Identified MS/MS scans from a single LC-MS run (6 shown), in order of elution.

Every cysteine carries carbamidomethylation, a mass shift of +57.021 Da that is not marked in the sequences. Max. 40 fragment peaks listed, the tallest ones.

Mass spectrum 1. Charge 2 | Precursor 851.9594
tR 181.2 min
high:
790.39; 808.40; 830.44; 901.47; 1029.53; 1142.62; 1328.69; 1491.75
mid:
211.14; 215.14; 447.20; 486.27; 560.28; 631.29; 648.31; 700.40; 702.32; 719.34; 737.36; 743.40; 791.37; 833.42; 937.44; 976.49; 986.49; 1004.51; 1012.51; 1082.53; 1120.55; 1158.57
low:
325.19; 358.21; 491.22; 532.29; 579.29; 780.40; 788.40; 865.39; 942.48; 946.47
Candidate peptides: {"LPYWLQASPEATGLR via the M+1 peak": "99%"}
Neutral mass: 1701.904 Da (M+1 peak) | Order not fixed by the main ion series: L1-P2, P9-R15
Matched peaks: 211.14 b2; 447.20 internal PYW; 532.29 a4; 560.28 b4; 743.40 y7; 830.44 y8; 901.47 y9; 942.48 b8-17; 1012.51 y10-17; 1029.53 y10; 1142.62 y11; 1328.69 y12; 1491.75 y13

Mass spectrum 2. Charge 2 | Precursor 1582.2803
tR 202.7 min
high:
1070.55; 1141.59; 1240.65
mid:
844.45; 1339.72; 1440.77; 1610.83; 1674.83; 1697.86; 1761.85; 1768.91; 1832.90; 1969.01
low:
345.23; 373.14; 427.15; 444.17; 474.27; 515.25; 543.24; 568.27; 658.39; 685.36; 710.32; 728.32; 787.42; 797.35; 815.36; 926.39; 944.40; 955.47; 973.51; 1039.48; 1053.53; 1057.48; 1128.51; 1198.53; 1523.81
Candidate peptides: {"NEEAVGQSELASLASSM[Oxidation]TVVAPEGEALEVAR via the M+3 peak": "99%"}
Neutral mass: 3162.546 Da (M+3 peak) | Order not fixed by the main ion series: N1-E3, G6-Q7, S12-L13, S16-M17, A26-L27, V29-R31
Matched peaks: 345.23 y3; 373.14 b3; 427.15 b4-17; 444.17 b4; 474.27 y4; 515.25 a5; 543.24 b5; 658.39 y6; 710.32 b7-18; 728.32 b7; 787.42 y7; 797.35 b8-18; 815.36 b8; 844.45 y8; 926.39 b9-18; 944.40 b9; 955.47 y9-18; 973.51 y9; 1039.48 b10-18; 1053.53 y10-17; 1057.48 b10; 1070.55 y10; 1128.51 b11; 1141.59 y11; 1198.53 b12-17; 1240.65 y12; 1339.72 y13; 1440.77 y14; 1523.81 y15-64; 1674.83 y16; 1761.85 y17; 1768.91 y18-64; 1832.90 y18

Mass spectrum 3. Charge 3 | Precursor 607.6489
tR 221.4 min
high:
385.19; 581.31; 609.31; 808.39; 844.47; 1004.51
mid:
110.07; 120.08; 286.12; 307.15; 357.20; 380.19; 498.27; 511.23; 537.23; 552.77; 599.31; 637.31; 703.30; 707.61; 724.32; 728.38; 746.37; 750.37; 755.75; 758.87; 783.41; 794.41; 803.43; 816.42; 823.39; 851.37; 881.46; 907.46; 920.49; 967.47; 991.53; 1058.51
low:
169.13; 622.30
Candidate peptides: {"[Delta:H(2)C(2)]-AGMVLTFAPVGLTTECK": "85%"}
Neutral mass: 1819.925 Da | Order not fixed by the main ion series: A1-M3, T6-A8, G11-T13, T14-E15, C16-K17
Matched peaks: 120.08 immonium F; 286.12 b3; 307.15 y2; 357.20 a4; 385.19 b4; 498.27 b5; 537.23 y4; 581.31 b6-18; 728.38 b7-18; 808.39 y7; 907.46 y8; 1004.51 y9; 1058.51 y10-17

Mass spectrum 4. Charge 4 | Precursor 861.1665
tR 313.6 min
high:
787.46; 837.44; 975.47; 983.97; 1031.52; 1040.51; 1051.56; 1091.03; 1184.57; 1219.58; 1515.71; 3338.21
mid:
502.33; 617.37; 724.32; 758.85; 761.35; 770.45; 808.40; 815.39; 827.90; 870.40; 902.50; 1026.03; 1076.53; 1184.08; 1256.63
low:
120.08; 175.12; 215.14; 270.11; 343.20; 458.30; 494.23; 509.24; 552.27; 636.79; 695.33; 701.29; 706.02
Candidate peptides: {"ELGPDYGSLAAWTLQVSHHEMSEDGIDTLLR via the M+1 peak": "90%"}
Neutral mass: 3440.637 Da (M+1 peak) | Order not fixed by the main ion series: E1-A10, Q15-V16, S17-H18, H19-S22, G25-I26, T28-L30
Matched peaks: 175.12 y1; 215.14 a2; 270.11 internal GPD; 343.20 internal TLQ; 494.23 b5-18; 502.33 y4; 617.37 y5; 770.45 y7-17; 787.46 y7; 870.40 y15(2+); 902.50 y8; 975.47 y17-17(2+); 983.97 y17(2+); 1031.52 y9; 1040.51 y18(2+); 1091.03 y19(2+); 1184.08 y20(2+); 1219.58 y21(2+); 1515.71 y13

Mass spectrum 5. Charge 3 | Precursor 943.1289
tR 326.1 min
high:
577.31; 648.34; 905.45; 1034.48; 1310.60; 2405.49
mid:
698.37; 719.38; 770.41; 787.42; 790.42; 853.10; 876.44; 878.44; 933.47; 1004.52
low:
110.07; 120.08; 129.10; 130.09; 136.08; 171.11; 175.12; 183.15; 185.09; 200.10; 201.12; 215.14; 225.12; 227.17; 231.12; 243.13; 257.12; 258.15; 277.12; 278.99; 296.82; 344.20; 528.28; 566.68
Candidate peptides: {"SLQQQLIEDYQAVFEEDAAAPAFSR via the M+1 peak": "90%"}
Neutral mass: 2826.365 Da (M+1 peak) | Order not fixed by the main ion series: S1-L2, Q3-L6, I7-V13, F14-E15, P21-S24
Matched peaks: 120.08 immonium F; 136.08 immonium Y; 171.11 internal AV; 175.12 y1; 200.10 internal QA; 201.12 b2; 215.14 internal IE-28; 225.12 internal IE-18; 227.17 internal LI; 243.13 internal IE; 257.12 internal QQ; 577.31 y5; 648.34 y6; 698.37 b6; 719.38 y7; 790.42 y8; 905.45 y9; 1034.48 y10; 1310.60 y12

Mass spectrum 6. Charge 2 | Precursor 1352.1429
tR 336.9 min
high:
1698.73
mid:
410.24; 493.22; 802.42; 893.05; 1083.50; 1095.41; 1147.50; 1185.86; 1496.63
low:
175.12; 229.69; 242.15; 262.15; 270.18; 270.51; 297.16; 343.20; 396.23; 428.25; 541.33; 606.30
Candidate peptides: {"GVLSAIQTAVTTFSDDDDLM[Oxidation]LCASR via the M+1 peak": "90%"}
Neutral mass: 2702.271 Da (M+1 peak) | Order not fixed by the main ion series: G1-L3, S4-A5, Q7-M20, C22-A23
Matched peaks: 175.12 y1; 262.15 y2; 270.18 b3; 410.24 b5-18; 428.25 b5; 493.22 y4; 541.33 b6; 606.30 y5; 802.42 y7-64; 1147.50 y10-64; 1496.63 y13-64; 1698.73 y15-64

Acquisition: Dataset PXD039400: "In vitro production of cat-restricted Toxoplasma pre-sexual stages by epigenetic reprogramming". Species listed for the study: Homo sapiens and Toxoplasma gondii RH. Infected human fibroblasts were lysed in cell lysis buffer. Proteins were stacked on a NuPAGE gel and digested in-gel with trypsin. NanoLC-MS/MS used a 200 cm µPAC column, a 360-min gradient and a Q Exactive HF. Sample conditions: strain: RH AP2XII-1 mAID / AP2XI-2 mAID; material: infected human foreskin fibroblast cells; genotype: AP2XII-1 and AP2XI-2 conditional double knockdown (auxin-inducible degron); treatment: indole-3-acetic acid (AP2 depletion); time: 48 h; medium: DMEM with 10% fetal bovine serum. The protein sample was treated with trypsin for digestion. Instrument: Q Exactive HF.